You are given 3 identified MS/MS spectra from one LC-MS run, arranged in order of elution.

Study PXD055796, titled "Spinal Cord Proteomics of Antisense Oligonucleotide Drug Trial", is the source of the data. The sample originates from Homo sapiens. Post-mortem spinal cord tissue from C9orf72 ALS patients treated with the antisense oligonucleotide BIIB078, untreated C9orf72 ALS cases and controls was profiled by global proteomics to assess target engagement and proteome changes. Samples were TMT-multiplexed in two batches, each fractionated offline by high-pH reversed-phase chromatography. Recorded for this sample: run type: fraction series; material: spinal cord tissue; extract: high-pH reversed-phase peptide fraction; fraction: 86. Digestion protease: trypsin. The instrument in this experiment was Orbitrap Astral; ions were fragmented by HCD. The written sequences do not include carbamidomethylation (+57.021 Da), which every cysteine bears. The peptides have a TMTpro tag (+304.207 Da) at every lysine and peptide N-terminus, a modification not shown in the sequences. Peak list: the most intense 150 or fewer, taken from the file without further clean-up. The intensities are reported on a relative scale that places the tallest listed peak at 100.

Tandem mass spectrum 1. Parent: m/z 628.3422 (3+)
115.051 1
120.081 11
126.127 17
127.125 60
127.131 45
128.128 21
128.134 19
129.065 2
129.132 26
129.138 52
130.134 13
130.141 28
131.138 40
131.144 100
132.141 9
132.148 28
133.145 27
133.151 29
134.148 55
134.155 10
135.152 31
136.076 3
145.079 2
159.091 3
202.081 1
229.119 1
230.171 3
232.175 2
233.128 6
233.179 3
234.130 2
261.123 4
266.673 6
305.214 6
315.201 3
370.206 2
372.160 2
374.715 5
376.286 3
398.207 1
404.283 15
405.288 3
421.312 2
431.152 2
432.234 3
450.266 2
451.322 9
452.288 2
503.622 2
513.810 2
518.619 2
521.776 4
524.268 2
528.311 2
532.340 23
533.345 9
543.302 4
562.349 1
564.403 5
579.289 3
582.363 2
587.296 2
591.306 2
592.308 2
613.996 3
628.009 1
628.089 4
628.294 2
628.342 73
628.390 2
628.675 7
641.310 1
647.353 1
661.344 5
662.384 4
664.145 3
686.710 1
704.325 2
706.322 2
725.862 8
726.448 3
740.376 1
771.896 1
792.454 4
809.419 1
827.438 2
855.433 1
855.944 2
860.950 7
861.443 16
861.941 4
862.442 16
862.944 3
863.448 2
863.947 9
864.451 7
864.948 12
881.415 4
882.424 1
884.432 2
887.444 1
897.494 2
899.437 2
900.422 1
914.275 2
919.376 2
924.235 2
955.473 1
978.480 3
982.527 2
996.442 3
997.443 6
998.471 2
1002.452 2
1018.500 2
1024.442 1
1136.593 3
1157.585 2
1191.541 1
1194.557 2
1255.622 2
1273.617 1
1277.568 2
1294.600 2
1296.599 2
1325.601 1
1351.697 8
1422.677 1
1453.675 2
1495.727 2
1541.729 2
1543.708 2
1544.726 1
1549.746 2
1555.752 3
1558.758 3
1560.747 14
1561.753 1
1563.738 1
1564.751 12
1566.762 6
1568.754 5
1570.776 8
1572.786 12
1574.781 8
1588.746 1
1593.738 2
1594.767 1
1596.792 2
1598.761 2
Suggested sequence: VQPYLDDFQK with a sodium ion in place of a proton (+21.982 Da) (unlocalised)
Probability: 90%
Neutral mass: 1882.005 Da
Peak assignments:
imm(F)	120.081
tag reporter	126.127
tag reporter	127.125
tag reporter	127.131
tag reporter	128.128
tag reporter	128.134
tag reporter	129.132
tag reporter	129.138
tag reporter	130.134
tag reporter	130.141
tag reporter	131.138
tag reporter	131.144
tag reporter	132.141
tag reporter	132.148
tag reporter	133.145
tag reporter	133.151
tag reporter	134.148
tag reporter	134.155
tag reporter	135.152
imm(Y)	136.076
whole tag	305.214
a1	376.286
b1	404.283
b1 13C	405.288
y1	451.322
b2	532.340
b2 13C	533.345
y2-NH3	562.349
p+++	628.342
p+++ 13C	628.675
y3	726.448
y9++	740.376
b4	792.454
y5	978.480
b7	1157.585
y8	1351.697

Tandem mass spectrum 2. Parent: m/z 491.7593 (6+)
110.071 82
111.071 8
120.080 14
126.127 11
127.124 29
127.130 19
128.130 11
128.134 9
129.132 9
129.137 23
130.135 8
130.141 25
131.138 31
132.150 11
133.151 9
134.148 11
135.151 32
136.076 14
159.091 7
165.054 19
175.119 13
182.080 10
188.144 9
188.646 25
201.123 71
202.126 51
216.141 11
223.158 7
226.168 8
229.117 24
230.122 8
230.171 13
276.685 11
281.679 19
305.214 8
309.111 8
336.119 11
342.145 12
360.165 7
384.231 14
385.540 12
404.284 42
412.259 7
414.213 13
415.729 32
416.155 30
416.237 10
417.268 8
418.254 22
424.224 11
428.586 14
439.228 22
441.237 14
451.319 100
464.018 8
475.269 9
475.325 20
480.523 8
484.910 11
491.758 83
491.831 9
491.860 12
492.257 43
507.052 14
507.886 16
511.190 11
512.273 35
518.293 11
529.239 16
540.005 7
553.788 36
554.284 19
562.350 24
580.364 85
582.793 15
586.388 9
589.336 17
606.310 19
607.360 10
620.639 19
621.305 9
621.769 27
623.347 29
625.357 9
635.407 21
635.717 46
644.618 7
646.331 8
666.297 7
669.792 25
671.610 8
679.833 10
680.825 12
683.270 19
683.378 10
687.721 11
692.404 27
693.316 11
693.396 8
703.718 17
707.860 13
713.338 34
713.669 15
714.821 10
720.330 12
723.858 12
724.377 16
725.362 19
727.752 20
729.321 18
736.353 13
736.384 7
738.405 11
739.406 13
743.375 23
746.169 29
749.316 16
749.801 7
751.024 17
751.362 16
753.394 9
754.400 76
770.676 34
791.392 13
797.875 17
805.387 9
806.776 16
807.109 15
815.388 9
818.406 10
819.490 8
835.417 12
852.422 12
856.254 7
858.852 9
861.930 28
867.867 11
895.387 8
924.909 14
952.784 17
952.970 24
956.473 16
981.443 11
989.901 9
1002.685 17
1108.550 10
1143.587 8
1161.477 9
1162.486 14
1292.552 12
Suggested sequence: VAMSHFEPNEYIHYDLLEK isolated at M+2
Probability: 99%
Molecular formula: C123[13C]14H205N27[15N]4O38S
Explained intensity: 34%
Neutral mass: 2944.512 Da (M+2 peak)
Peak assignments:
imm(H)	110.071
imm(F)	120.080
tag reporter	126.127
tag reporter	127.124
tag reporter	127.130
tag reporter	128.130
tag reporter	128.134
tag reporter	129.132
tag reporter	129.137
tag reporter	130.135
tag reporter	130.141
tag reporter	131.138
tag reporter	132.150
tag reporter	133.151
tag reporter	134.148
tag reporter	135.151
imm(Y)	136.076
y1++	226.168
y2-H2O++	281.679
whole tag	305.214
b1	404.284
internal YIH	414.213
b5++	415.729
internal HYD	416.155
y1	451.319
b2	475.325
internal IHYD	529.239
b7++	553.788
y2-H2O	562.350
y2	580.364
b13+++	620.639
b4	693.396
b15+++	713.338
b15+++ 13C	713.669
b10++	723.858
b16+++	751.024
b16+++ 13C	751.362
b11++	805.387
b12++	861.930

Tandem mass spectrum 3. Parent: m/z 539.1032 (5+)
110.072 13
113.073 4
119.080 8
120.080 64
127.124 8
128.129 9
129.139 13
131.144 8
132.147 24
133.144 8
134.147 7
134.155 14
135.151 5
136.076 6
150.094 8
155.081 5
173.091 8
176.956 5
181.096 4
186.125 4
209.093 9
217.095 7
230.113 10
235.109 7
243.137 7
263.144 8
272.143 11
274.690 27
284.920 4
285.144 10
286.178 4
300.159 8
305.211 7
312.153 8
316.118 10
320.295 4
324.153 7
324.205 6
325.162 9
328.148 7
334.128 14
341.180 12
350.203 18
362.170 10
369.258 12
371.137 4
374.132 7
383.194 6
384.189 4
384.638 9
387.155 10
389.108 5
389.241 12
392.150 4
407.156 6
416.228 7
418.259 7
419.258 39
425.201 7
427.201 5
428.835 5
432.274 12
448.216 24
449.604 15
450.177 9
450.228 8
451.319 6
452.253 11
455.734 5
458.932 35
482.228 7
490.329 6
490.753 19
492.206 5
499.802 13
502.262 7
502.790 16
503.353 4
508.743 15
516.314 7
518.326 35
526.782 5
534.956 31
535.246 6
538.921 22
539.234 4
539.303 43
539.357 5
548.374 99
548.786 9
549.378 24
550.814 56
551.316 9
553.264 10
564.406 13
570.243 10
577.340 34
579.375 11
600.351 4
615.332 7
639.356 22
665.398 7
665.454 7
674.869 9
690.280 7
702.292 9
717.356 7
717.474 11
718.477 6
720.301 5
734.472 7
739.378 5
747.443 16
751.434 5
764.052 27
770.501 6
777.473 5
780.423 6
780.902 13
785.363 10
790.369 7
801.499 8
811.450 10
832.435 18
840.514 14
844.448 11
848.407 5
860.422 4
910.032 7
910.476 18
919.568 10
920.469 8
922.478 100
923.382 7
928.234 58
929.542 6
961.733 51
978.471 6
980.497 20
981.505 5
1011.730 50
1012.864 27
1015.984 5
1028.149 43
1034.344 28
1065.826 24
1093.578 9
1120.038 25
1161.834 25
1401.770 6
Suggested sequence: NVFDEAILAALEPPETQPK isolated at M+1
Probability: 99%
Molecular formula: C110[13C]14H198N24[15N]4O37
Explained intensity: 28%
Neutral mass: 2690.480 Da (M+1 peak)
Peak assignments:
imm(F)	120.080
tag reporter	127.124
tag reporter	128.129
tag reporter	129.139
tag reporter	131.144
tag reporter	132.147
tag reporter	133.144
tag reporter	134.147
tag reporter	134.155
tag reporter	135.151
y2++	274.690
whole tag	305.211
internal EPP	324.153
internal PET	328.148
internal VFD	362.170
y4++	389.241
b1	419.258
internal PPET	425.201
y1	451.319
a2	490.329
b2	518.326
y2	548.374
y2 13C	549.378
y7++	550.814
y7++ 13C	551.316
internal PPETQ	553.264
y8++	615.332
b3	665.398
y4	777.473
b4	780.423
b6	980.497
b6 13C	981.505
b7	1093.578